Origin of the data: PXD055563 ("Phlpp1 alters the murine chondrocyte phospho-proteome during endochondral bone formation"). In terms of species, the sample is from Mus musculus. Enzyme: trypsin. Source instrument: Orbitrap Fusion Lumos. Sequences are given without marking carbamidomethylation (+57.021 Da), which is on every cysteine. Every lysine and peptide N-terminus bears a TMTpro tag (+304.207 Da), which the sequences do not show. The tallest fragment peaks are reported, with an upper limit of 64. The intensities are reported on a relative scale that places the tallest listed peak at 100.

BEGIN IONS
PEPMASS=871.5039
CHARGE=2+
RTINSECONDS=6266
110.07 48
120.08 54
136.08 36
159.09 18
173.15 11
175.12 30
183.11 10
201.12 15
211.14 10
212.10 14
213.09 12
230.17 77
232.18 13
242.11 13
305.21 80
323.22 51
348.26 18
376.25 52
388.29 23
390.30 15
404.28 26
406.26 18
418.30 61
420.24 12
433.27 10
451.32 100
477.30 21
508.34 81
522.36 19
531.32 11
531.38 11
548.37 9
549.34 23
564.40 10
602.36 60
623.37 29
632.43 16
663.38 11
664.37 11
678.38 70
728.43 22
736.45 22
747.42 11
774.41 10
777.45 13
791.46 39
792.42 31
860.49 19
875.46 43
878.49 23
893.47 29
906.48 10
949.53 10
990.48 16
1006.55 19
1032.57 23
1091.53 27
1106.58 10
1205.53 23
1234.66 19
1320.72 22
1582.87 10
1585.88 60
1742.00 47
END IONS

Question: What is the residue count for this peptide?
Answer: The peptide is 10 residues long.

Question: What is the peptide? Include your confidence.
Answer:
#1 ATWETILDGK (confident, 99%)

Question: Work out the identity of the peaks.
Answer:
ion	m/z
immonium W	159.09
whole tag	305.21
a1	348.26
b1	376.25
y1	451.32
b2	477.30
y2	508.34
y3	623.37
b3	663.38
y4	736.45
b4-H2O	774.41
b4	792.42
b5-H2O	875.46
b5	893.47
b6	1006.55
b8	1234.66
precursor	1742.00